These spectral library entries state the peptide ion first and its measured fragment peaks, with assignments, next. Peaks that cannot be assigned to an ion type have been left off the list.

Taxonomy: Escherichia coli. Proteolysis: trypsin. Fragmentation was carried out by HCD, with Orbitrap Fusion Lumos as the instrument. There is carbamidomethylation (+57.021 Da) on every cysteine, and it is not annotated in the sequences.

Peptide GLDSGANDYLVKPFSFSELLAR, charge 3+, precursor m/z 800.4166
171.11 / 33 "b2"
175.12 / 9 "y1"
185.13 / 10 "int. LA"
286.14 / 30 "b3"
373.17 / 11 "b4"
583.82 / 25 "y10²⁺"
647.86 / 47 "y11²⁺"
688.40 / 10 "y6"
753.94 / 10 "y13²⁺"
754.44 / 16 "y13²⁺ isotope"
794.41 / 19 "parent-H2O³⁺"
794.75 / 35 "parent-NH3³⁺"
835.47 / 23 "y7"
892.99 / 14 "y15²⁺"
950.01 / 46 "y16²⁺"
985.53 / 25 "y17²⁺"
986.03 / 37 "y17²⁺ isotope"
1014.04 / 79 "y18²⁺"
1057.55 / 73 "y19²⁺"
1105.52 / 14 "b11"
1115.07 / 100 "y20²⁺"
1166.62 / 93 "y10"
1294.72 / 20 "y11"
1393.79 / 11 "y12"
Match confidence: very high

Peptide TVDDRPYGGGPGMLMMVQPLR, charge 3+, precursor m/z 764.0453
173.13 / 22 "a2"
175.12 / 9 "y1"
201.12 / 13 "b2"
245.13 / 4 "int. ML"
385.26 / 45 "y3"
437.74 / 6 "y7²⁺"
513.32 / 38 "y4"
577.77 / 10 "b12-H2O²⁺"
586.77 / 20 "b12²⁺"
612.38 / 49 "y5"
636.84 / 10 "y11²⁺"
643.29 / 8 "b13-H2O²⁺"
652.29 / 37 "b13²⁺"
699.83 / 15 "b14-H2O²⁺"
708.84 / 54 "b14²⁺"
743.43 / 71 "y6"
758.04 / 8 "parent-H2O³⁺"
774.36 / 32 "b15²⁺"
830.87 / 6 "b16-H2O²⁺"
839.88 / 17 "b16²⁺"
840.38 / 22 "b16²⁺ isotope"
874.47 / 100 "y7"
889.41 / 17 "b17²⁺"
953.44 / 16 "b18²⁺"
987.55 / 44 "y8"
987.99 / 7 "y18²⁺"
1018.46 / 22 "b10"
1045.51 / 31 "y19²⁺"
1046.01 / 48 "y19²⁺ isotope"
1058.51 / 4 "b20²⁺"
1118.59 / 8 "y9"
1172.54 / 20 "b12"
1175.61 / 5 "y10"
1303.58 / 25 "b13"
1416.66 / 13 "b14"
1417.66 / 13 "b14 isotope"
1547.71 / 5 "b15"
Match confidence: very high

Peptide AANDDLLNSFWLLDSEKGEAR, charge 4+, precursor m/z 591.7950
159.09 / 15 "Imm-W"
199.18 / 10 "int. LL-CO"
201.12 / 4 "int. DL-CO"
227.18 / 6 "int. LL"
229.12 / 4 "int. DL"
246.16 / 6 "y2"
345.11 / 8 "int. NDD"
349.15 / 4 "int. NSF"
432.22 / 5 "y4"
435.23 / 5 "y11³⁺"
435.56 / 6 "y11³⁺ isotope"
446.21 / 7 "y8²⁺"
487.18 / 4 "b5"
502.76 / 27 "y9²⁺"
559.30 / 45 "y10²⁺"
583.24 / 4 "b6-NH3"
587.29 / 10 "parent-H2O⁴⁺"
587.54 / 16 "parent-NH3⁴⁺"
587.79 / 11 "parent-NH3⁴⁺ isotope"
600.26 / 17 "b6"
643.82 / 5 "y11-NH3²⁺"
652.34 / 100 "y11²⁺"
713.35 / 8 "b7"
725.87 / 17 "y12²⁺"
769.39 / 25 "y13²⁺"
776.39 / 5 "y7"
817.40 / 8 "y14-H2O²⁺"
817.90 / 11 "y14-NH3²⁺"
826.41 / 29 "y14²⁺"
882.95 / 9 "y15²⁺"
891.42 / 12 "y8"
896.42 / 7 "b9-H2O"
914.42 / 7 "b9"
1004.50 / 17 "y9"
1044.47 / 4 "b10-NH3"
1117.59 / 6 "y10"
Match confidence: very high